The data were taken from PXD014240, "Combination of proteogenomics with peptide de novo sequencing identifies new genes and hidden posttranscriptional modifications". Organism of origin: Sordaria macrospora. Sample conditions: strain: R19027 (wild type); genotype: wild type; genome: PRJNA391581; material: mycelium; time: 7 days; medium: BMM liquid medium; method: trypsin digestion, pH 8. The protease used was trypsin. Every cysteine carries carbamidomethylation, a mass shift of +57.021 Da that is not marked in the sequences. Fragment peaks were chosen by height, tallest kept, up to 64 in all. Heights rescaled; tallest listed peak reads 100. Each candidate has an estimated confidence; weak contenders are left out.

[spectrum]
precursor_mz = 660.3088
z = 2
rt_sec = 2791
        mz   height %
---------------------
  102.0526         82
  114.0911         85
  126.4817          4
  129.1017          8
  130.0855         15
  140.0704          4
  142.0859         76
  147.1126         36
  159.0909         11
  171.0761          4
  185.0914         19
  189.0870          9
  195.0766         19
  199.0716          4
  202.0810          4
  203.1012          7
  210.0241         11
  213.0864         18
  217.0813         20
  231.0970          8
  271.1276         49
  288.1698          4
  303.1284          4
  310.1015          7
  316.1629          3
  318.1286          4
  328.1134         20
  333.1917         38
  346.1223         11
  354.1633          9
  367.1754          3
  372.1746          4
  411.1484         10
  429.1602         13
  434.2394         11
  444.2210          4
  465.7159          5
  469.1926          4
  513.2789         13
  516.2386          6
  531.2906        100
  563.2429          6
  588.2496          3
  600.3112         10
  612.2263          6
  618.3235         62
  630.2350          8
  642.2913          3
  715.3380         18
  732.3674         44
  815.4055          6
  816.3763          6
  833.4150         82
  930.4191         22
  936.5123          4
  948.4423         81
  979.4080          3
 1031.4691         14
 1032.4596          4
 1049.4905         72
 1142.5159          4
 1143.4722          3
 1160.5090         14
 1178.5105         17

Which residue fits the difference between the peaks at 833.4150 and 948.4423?
The match is aspartate (D): gap 115.0273, residue mass 115.0269.

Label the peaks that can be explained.
- 114.0911: a1
- 129.1017: y1-H2O
- 130.0855: y1-NH3
- 142.0859: b1
- 147.1126: y1
- 159.0909: immonium W
- 185.0914: internal SP
- 189.0870: internal TD-CO
- 199.0716: internal TD-H2O
- 202.0810: internal NS
- 203.1012: internal ET-CO
- 213.0864: internal ET-H2O
- 217.0813: internal TD
- 231.0970: internal ET
- 271.1276: b2
- 303.1284: internal TNS
- 316.1629: y2-NH3
- 318.1286: internal TDT
- 328.1134: internal ETD-H2O
- 333.1917: y2
- 346.1223: internal ETD
- 354.1633: b3-H2O
- 372.1746: b3
- 434.2394: y3
- 465.7159: y8-H2O^2
- 469.1926: b4-H2O
- 513.2789: y4-H2O
- 516.2386: y9-H2O^2
- 531.2906: y4
- 588.2496: b5
- 600.3112: y5-H2O
- 618.3235: y5
- 715.3380: y6-NH3
- 732.3674: y6
- 815.4055: y7-H2O
- 833.4150: y7
- 948.4423: y8
- 1031.4691: y9-H2O
- 1032.4596: y9-NH3
- 1049.4905: y9
- 1160.5090: y10-H2O

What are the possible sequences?
[Acetyl]-VETDTNSPTWK
Assignment confidence: high

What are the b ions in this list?
b1, b2, b3 and b5.

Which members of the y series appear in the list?
y1, y2, y3, y4, y5, y6, y7, y8 and y9.